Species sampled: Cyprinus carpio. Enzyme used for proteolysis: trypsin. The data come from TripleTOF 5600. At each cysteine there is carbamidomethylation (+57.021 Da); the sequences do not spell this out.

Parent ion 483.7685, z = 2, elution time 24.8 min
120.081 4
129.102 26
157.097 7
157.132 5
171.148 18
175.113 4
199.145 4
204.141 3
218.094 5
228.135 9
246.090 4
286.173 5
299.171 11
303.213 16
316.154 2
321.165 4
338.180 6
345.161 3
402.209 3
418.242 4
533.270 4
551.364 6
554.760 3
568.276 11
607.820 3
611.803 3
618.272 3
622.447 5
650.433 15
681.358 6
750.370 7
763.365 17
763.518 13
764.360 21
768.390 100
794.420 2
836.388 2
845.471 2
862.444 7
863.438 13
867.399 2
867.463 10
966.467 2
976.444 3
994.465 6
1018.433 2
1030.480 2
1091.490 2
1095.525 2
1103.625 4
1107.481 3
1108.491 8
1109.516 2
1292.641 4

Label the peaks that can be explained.
y6 at 768.390, a2 at 171.148, y4 at 568.276, y7 at 867.463, y6-H2O at 750.370, y5 at 681.358, y2 at 338.180, b3 at 286.173, b2 at 199.145

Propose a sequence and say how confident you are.
VVSLTEYR
Confidence: very high, 99%

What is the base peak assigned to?
Peak m/z 768.390 -> y6: the last 6 residues (SLTEYR), charge 1+.

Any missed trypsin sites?
The peptide contains none.

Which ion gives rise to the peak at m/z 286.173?
For m/z 286.173, the assignment is b3: the first 3 residues (VVS), charge 1+.

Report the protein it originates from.
Nucleolar protein 56 (A0A8C1QRZ2), residues 272 to 279 (shared; other genes: 6).